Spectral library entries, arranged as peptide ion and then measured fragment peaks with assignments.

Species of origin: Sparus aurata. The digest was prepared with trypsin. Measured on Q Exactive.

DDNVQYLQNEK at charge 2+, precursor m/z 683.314
101.071 89 Q immonium
102.055 60 E immonium
104.053 29
110.071 65
120.081 25
129.065 28
129.102 100 y1-H2O
130.086 48 y1-NH3
136.075 77 Y immonium
143.117 41
147.112 87 y1
171.112 48
173.092 20
175.118 34
186.123 18
193.096 20
199.180 53
201.086 22
201.122 21
204.133 42
213.086 21
226.118 20
227.174 37
231.060 35 b2
231.097 26
258.108 17
276.154 18 y2
284.196 55
317.217 21
345.102 38 b3
363.186 17
390.197 24 y3
410.207 85
444.171 17 b4
475.727 52
500.244 22 y4-H2O
501.227 18 y4-NH3
514.259 22
518.255 20 y4
525.261 40
631.338 20 y5
650.362 17
678.293 26
697.320 21
697.383 17
713.353 20
741.378 19
762.358 18
794.399 29 y6
819.411 18
826.359 17
877.383 16
890.453 18
905.432 23 y7-NH3
922.458 21 y7
931.458 50
941.381 30
948.421 26
978.433 38
1012.418 55
1019.459 18
1021.520 19 y8
1083.458 39
1141.502 57
Certainty: very likely, 90%

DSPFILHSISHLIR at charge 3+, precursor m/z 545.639
115.050 6
120.080 100 F immonium
129.102 14
130.049 18
130.086 7
143.117 10
147.112 10
157.060 5
159.091 7
171.112 8
175.071 36 a2
175.118 14 y1
203.065 12 b2
204.133 9
217.132 27 internal-PF-CO
225.097 7 internal-HS
233.164 76
242.149 5
245.127 33 internal-PF
251.149 14 internal-LH
254.112 4
261.158 47 y4-NH3++
270.179 9
282.107 6 b3-H2O
288.201 5 y2
304.680 5 y5-NH3++
317.217 8
332.195 19
338.180 5 internal-LHS
341.216 8
358.211 17 internal-PFI
388.253 8
401.285 8 y3
412.254 6
413.251 6 y7++
440.285 6
459.290 9
472.773 14 y8-H2O++
478.283 21 y12+++
478.618 21 y12+++ iso1
481.778 29 y8++
511.324 7
529.314 6 y9-H2O++
532.285 5
538.315 13 y9++
558.358 12
573.332 10
594.861 15 y10++
625.373 23 y5
648.332 5
657.426 15
658.429 22
663.324 5
664.327 6
668.395 22 y11++
716.921 13 y12++
738.458 15 y6
756.493 6
757.497 16
825.490 43 y7
827.534 17
828.534 50
962.548 22 y8
1075.632 11 y9
Certainty: near certain, 99%

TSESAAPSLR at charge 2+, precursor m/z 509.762
72.081 61
74.060 36 a1
84.044 27 E-H2O immonium
84.081 42
86.096 100 L/I immonium
87.055 15
88.039 9
101.071 17
102.055 46 E immonium
105.066 19
110.071 10
112.086 11 R-NH3 immonium
115.086 8
116.070 14
127.086 8
129.102 47
130.085 12
131.117 12
136.075 9
141.065 9
143.081 15
143.117 16
147.112 21
155.081 8
159.075 15
161.091 40 a2
169.096 9
171.075 25 b2-H2O
175.118 42 y1
185.091 9
187.070 10
189.086 41 b2
199.070 14
201.122 30
203.101 15
208.107 9
215.137 10
216.097 24
217.081 15
229.117 31
231.096 9
236.646 9
242.148 10
270.107 9
300.117 11 b3-H2O
393.730 8
455.257 9 y4-NH3
472.285 60 y4
479.202 10
503.267 17
503.603 11
530.277 8
543.321 31 y5
550.237 22
565.795 15
600.803 32
614.358 24 y6
650.849 10
657.345 30
679.279 21
701.389 46 y7
778.344 17
792.361 21
830.430 23 y8
Certainty: near certain, 99%

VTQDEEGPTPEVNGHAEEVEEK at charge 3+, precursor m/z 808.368
171.112 13 internal-PT-CO
173.127 17 a2
175.118 21
183.111 13 b2-H2O
195.076 11
196.452 14
196.460 26
199.106 23 internal-PT
201.122 33 b2
227.065 22
227.101 24 internal-PE
230.112 26 internal-TQ
240.133 16
241.081 14
244.091 33 internal-QD
256.162 13
258.143 32 y2-H2O
272.618 11
276.154 27 y2
282.896 27
318.852 11
328.113 17
345.138 24 internal-TQD
349.658 11
355.122 14
374.117 13 internal-DEE
442.040 24
450.712 12
504.264 21 y4
520.000 11
546.648 11
548.578 10
620.794 29 y11++
633.308 13 y5
729.358 12
733.836 100 y13++
735.654 24
735.760 13
736.319 21
767.339 11
785.815 19
786.381 24
787.381 33
832.887 35 y15++
852.891 20 y16-NH3++
853.883 15
857.419 21
861.398 66 y16++
916.915 17 y17-H2O++
925.925 20 y17++
928.460 15
1027.459 21 y9
1047.958 18 y19++
1048.961 22
1063.479 12
1141.505 40 y10
1191.533 12
1241.565 12
1319.549 13
1383.880 13
1466.667 70 y13
1768.173 23
1915.759 13
2181.247 14
Certainty: near certain, 99%

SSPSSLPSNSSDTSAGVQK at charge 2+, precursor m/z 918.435
129.102 5 y1-H2O
130.085 5 y1-NH3
138.054 5
144.065 3
144.332 7
147.112 7 y1
157.096 4 internal-GV
167.080 4 internal-SP-H2O
175.118 8
185.091 12 internal-SP
196.452 6
204.085 6
204.133 4
218.058 4
236.101 3
254.112 17 b3-H2O
257.159 4 y2-H2O
271.139 4
272.122 13 b3
275.169 6 y2
282.900 3
289.149 6
314.939 3
333.086 3
357.212 8 y3-NH3
367.195 8
385.206 6 internal-PSSL
392.155 5
410.165 7
428.176 8 b5-H2O
431.259 6 y4
442.031 7
446.187 5 b5
502.296 4 y5
505.241 7
523.248 17
531.279 4
541.260 6 b6-H2O
559.268 5 b6
639.300 11 y13++
690.375 7 y7
740.420 3
785.820 7
811.380 3
831.399 10 y17++
831.899 13 y17++ iso1
892.305 3
892.439 4 y9
899.482 4
900.442 6
922.424 4
923.425 5
979.469 7 y10
986.419 7
1050.672 4
1115.469 3
1180.534 9 y12
1185.519 5
1259.583 4 y13-H2O
1277.590 100 y13
1478.702 4
1768.052 5
1768.263 5
1867.770 3
Certainty: near certain, 99%